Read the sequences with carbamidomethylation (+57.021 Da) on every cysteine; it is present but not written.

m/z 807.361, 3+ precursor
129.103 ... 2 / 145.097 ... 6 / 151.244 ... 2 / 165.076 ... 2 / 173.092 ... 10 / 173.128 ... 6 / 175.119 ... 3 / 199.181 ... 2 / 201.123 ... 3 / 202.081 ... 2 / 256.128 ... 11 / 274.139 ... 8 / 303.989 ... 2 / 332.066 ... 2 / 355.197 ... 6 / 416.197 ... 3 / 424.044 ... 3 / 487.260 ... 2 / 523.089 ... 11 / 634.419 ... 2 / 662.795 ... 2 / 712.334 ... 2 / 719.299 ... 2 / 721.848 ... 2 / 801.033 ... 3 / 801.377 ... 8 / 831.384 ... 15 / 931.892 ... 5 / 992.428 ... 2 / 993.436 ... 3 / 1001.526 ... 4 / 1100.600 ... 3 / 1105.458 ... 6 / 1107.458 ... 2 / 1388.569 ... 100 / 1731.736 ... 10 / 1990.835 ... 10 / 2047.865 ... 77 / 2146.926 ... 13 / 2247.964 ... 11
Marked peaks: a2+ (145.10) | b2+ (173.09) | internal-TV-CO (173.13) | y1+ (175.12) | internal-TV (201.12) | b3-H2O+ (256.13) | b3+ (274.14) | b4-H2O+ (355.20) | y16++ (931.89) | y9+ (1105.46) | y15+ (1731.74) | y18+ (1990.84) | y19+ (2047.87) | y20+ (2146.93) | y21+ (2247.96)
Putative peptide: TATVGGAMMGSTHIYDM[+15.9949]STVMSR (confidence 60%); TATVGGAMMGSTHIYDMSTVM[+15.9949]SR (confidence 30%)
From protein: Splicing factor 3B subunit 2 (SF3B2, Q13435); Residues: 792-814; Species: Homo sapiens

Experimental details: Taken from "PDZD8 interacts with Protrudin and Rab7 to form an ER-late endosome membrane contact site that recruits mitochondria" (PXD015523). organism=Homo sapiens. Experimental condition: strain: HCT116; material: cells; treatment: DSP crosslinking; extract: immunoprecipitation, on-bead tryptic digest. Proteins were subjected to digestion with trypsin. Mass spectrometer used: Q Exactive Plus. Where isotope peaks gave a fragment's charge, it was converted to its singly charged m/z.